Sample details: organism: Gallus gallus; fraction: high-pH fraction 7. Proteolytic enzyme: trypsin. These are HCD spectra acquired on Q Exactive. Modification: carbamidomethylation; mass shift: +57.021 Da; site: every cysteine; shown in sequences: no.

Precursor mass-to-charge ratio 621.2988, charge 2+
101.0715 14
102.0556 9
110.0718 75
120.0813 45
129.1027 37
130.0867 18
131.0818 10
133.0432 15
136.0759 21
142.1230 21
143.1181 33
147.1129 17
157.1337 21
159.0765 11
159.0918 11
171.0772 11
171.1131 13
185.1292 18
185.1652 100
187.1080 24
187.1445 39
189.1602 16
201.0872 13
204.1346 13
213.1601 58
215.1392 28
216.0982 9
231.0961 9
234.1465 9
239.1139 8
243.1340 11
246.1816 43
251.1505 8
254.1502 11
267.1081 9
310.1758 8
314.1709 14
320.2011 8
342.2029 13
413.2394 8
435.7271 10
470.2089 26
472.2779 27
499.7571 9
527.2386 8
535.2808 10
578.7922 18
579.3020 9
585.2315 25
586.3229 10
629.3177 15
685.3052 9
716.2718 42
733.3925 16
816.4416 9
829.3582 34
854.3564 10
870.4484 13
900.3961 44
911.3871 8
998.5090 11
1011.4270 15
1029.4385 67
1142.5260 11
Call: VLEALMDCYK (secure)
Modified residues: only the fixed ones
Formula: C54H88N12O17S2
Precursor error: -0.1 ppm
Share of listed intensity explained: 44%
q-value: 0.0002
Species: Gallus gallus
Observed mass: 1240.583 Da
Order not fixed by the main ion series: none
Fragment ions:
147.1129 y1
310.1758 y2
470.2089 y3
585.2315 y4
716.2718 y5
829.3582 y6
900.3961 y7
1029.4385 y8
1142.5260 y9
213.1601 b2
342.2029 b3
413.2394 b4
129.1027 y1-H2O
130.0867 y1-NH3
1011.4270 y8-H2O
185.1652 a2
314.1709 internal LEA
102.0556 imm E
133.0432 imm C(cam)
136.0759 imm Y